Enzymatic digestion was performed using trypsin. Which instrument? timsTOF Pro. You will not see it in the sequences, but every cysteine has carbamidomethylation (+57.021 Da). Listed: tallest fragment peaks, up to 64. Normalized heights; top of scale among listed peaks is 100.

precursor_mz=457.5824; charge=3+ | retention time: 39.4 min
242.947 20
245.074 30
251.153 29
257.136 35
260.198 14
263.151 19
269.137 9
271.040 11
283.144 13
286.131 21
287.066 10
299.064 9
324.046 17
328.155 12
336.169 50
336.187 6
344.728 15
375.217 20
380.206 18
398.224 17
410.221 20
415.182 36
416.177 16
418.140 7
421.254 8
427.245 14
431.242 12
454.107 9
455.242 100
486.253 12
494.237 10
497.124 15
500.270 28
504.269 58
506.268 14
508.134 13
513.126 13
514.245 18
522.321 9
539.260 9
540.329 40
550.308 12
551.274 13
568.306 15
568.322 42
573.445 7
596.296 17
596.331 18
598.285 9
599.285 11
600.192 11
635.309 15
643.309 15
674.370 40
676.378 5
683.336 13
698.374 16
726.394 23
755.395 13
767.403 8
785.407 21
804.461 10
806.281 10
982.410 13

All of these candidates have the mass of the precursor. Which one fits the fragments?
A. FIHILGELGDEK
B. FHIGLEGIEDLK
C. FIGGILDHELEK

B fits best.

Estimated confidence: almost certain
Fragment annotation:
| m/z | ion |
|---|---|
| 257.136 | a2 |
| 260.198 | y2 |
| 375.217 | y3 |
| 380.206 | b3-H2O |
| 398.224 | b3 |
| 415.182 | int GIED |
| 421.254 | int HIGL |
| 427.245 | a4 |
| 455.242 | b4 |
| 486.253 | y4-H2O |
| 504.269 | y4 |
| 540.329 | a5 |
| 550.308 | b5-H2O |
| 568.322 | b5 |
| 674.370 | y6 |
| 785.407 | y7-H2O |